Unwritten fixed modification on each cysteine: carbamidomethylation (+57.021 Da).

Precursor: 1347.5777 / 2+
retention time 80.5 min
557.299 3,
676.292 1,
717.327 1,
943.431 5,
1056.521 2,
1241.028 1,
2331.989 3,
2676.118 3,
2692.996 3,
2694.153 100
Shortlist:
- SQFPESWMWEDTNLPECPAQNK (prob. 90%)
Monoisotopic mass: 2693.1526 Da; Mass error: -4.4 ppm; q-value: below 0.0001; Observed mass: 2693.141 Da; Residues the ladder does not order: S1-F3, P4-S6, W7-N13, P15-E16, P18-K22
Identified fragments:
m/z 557.30: y5
m/z 717.33: y6 +C
m/z 943.43: y8 +PE
m/z 1056.52: y9 +L
m/z 2331.99: y19
m/z 676.29: b6
m/z 2694.15: precursor

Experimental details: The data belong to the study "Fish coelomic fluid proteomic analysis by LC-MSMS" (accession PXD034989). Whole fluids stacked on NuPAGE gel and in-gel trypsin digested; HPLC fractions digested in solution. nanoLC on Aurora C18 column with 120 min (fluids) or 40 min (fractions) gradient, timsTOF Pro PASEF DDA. The digesting enzyme was trypsin. The mass spectrometer used for acquisition was timsTOF Pro.